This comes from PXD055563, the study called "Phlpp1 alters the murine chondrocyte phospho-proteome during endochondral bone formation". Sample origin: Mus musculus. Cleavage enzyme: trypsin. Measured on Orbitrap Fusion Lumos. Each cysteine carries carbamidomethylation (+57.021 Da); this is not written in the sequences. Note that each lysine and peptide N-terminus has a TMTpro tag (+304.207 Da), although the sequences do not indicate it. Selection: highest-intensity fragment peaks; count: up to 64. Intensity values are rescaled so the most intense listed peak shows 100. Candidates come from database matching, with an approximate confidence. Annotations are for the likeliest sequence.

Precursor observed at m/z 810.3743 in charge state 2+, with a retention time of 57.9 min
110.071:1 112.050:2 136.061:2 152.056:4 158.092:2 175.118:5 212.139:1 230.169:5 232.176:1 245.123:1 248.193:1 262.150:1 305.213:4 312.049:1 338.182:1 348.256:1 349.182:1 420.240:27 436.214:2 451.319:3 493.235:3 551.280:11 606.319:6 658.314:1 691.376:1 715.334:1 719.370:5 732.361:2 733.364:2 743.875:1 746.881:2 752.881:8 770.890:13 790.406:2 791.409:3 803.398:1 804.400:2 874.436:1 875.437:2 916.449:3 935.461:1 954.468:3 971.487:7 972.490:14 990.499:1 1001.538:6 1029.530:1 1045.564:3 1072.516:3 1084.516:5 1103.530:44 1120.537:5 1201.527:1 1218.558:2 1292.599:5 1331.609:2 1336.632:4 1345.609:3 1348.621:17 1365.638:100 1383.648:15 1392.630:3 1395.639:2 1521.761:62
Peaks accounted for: b1 = 420.240 | b2 = 551.280 | y11-H3PO4 = 971.487 | y6 = 606.319 | y1 = 175.118 | b4 = 719.370 | tag ion = 305.213 | y5 = 493.235 | b7-H3PO4 = 916.449 | b5 = 790.406 | y4 = 436.214 | y1-NH3 = 158.092 | y8-H3PO4 = 732.361 | y9-H3PO4 = 803.398 | y3 = 349.182 | b8-H3PO4 = 1029.530 | y10-H3PO4 = 874.436 | y2 = 262.150 | a4 = 691.376 | y2-NH3 = 245.123
Top candidate: DMPAAGS(+79.97)LGSSSR
Est. probability: 99%
Mods: phosphorylation on S7
Formula: C56[13C]7H108N17[15N]2O26PS
Calculated mass: 1618.7347 Da
Matched intensity: 20%
Protein: FAT atypical cadherin 1 (Fat1, A0A1L1SQU7)
Taxon: Mus musculus
Precursor neutral mass: 1618.734 Da